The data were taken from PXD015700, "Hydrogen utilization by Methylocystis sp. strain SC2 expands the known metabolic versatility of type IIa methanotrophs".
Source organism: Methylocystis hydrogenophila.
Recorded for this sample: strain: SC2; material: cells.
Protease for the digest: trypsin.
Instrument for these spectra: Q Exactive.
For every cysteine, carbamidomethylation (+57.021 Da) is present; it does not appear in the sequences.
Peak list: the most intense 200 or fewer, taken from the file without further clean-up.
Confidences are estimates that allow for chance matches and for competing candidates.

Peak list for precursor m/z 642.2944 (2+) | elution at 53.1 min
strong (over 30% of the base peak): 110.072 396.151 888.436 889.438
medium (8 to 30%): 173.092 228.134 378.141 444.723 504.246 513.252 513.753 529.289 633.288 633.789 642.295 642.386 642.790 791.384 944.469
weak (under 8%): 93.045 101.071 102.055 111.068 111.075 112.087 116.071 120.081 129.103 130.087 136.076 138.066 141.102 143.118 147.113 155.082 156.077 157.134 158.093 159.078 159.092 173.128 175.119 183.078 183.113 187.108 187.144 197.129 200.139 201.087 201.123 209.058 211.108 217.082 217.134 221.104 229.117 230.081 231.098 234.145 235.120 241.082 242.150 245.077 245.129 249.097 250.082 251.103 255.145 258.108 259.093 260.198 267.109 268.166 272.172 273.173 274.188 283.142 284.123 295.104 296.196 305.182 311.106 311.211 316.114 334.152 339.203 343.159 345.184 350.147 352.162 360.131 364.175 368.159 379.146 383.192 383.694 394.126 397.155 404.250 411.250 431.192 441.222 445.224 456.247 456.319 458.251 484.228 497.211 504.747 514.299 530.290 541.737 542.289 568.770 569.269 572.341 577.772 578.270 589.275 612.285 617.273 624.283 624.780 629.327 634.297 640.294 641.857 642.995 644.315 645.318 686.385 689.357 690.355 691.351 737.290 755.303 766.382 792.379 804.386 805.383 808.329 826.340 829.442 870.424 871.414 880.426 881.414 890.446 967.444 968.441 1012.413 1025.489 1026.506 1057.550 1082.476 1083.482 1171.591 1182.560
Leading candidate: EEHPFDAWPR
Estimated probability: 0.99
Chemical formula: C59H78N16O17
Theoretical neutral mass: 1282.5731 Da
Intensity explained: 67%
Backbone bonds with an ion: 9 of 9
Precursor neutral mass: 1282.574 Da
Fragment ions:
a(1): 102.055
immonium H: 110.072
immonium H M+1: 111.075
immonium R-NH3: 112.087
immonium F: 120.081
y(1)-NH3: 158.093
immonium W: 159.092
y(1): 175.119
int PF-CO: 217.134
a(2): 231.098
int HP: 235.120
b(2)-H2O: 241.082
int PF: 245.129
int EH-H2O: 249.097
y(2)-NH3: 255.145
b(2): 259.093
int EH: 267.109
y(2): 272.172
y(2) M+1: 273.173
a(3): 368.159
b(3)-H2O: 378.141
b(3)-H2O M+1: 379.146
b(3): 396.151
b(3) M+1: 397.155
int PFDA: 431.192
y(3)-NH3: 441.222
y(7)++: 444.723
y(7)++ M+1: 445.224
y(3): 458.251
int HPFD: 497.211
y(8)-H2O++: 504.246
y(8)-H2O++ M+1: 504.747
y(8)++: 513.252
y(8)++ M+1: 513.753
y(4): 529.289
y(4) M+1: 530.290
y(9)-H2O++: 568.770
y(9)-H2O++ M+1: 569.269
y(9)++: 577.772
y(9)++ M+1: 578.270
int PFDAW: 617.273
precursor-H2O++: 633.288
precursor-H2O++ M+1: 633.789
precursor-H2O++ M+2: 634.297
precursor++: 642.295
y(5): 644.315
y(5) M+1: 645.318
b(6)-H2O: 737.290
b(6): 755.303
y(6): 791.384
b(7)-H2O: 808.329
b(7): 826.340
y(7)-H2O: 870.424
y(7)-NH3: 871.414
y(7): 888.436
y(7) M+1: 889.438
y(7) M+2: 890.446
b(8): 1012.413
y(8): 1025.489